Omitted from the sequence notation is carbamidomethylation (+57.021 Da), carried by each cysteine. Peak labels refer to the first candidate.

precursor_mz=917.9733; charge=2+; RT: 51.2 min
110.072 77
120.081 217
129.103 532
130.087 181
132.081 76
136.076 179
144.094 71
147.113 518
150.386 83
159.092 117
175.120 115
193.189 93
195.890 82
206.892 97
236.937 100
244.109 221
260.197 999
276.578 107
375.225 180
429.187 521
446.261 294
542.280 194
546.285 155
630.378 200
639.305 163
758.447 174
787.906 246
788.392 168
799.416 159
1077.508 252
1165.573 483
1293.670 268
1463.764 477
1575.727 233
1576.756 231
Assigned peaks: y1-H2O at 129.103 | y1-NH3 at 130.087 | imm. Y at 136.076 | y1 at 147.113 | imm. W at 159.092 | b2 at 244.109 | y2 at 260.197 | y3 at 375.225 | b4 at 429.187 | y4 at 446.261 | b5 at 542.280 | y6 at 630.378 | y7 at 758.447 | y14-NH3 2+ at 787.906 | b7 at 799.416 | b9 at 1077.508 | y10 at 1165.573 | y11 at 1293.670 | y13 at 1463.764 | b14 at 1575.727
Top candidate: GWQGLKEYDQALADLK (confidence 0.99)
Mods: none
Chemical formula: C83H127N21O26
Precursor error: +3.2 ppm
Matched intensity: 78%
Bonds covered: 12 of 15
Protein's organism: Homo sapiens
Neutral mass: 1833.932 Da
Residues the ladder does not order: G1-W2, Y8-D9, A11-L12

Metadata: The specimen is from Homo sapiens. The spectra were recorded with HCD fragmentation.